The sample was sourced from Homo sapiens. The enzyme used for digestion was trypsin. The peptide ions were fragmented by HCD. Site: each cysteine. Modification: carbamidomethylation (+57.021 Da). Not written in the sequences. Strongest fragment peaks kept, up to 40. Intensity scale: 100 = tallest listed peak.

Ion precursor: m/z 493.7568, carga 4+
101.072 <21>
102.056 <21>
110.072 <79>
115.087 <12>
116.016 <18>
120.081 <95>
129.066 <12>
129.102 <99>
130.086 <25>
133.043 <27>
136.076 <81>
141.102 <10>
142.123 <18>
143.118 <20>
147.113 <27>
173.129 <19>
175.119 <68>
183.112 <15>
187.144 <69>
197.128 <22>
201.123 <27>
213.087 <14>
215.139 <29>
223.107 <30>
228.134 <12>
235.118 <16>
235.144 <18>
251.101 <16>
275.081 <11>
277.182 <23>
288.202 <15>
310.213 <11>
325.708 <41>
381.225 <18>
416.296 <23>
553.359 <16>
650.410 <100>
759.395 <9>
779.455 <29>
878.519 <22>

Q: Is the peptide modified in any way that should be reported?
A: No, there is none to report.

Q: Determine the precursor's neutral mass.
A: The value is 1970.998 Da, the product of (m/z − 1.00728) and 4.

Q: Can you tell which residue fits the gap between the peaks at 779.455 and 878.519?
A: Spacing 99.064 -> valine (V), residue mass 99.068.

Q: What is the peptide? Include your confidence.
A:
* LTLNCQNSYVEPHKIR, 99%

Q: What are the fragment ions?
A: 101.07 imm(Q); 102.06 imm(E); 110.07 imm(H); 133.04 imm(C(cam)); 136.08 imm(Y); 175.12 y1; 187.14 a2; 197.13 b2-H2O; 215.14 b2; 223.11 SY-CO internal; 228.13 LN internal; 235.12 PH internal; 251.10 SY internal; 275.08 NC internal; 277.18 y4++; 288.20 y2; 310.21 b3-H2O; 325.71 y5++; 381.23 y6-H2O++; 416.30 y3; 553.36 y4; 650.41 y5; 779.46 y6; 878.52 y7

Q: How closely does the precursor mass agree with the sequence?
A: Taking 493.7572 as the calculated m/z, the error equals -0.8 ppm.

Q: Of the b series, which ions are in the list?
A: b2.

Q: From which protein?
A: Maspardin (SPG21, Q9NZD8), residues 200 to 215.

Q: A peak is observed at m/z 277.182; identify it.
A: The signal at m/z 277.182 is annotated y4++: the last 4 residues (HKIR), charge 2+.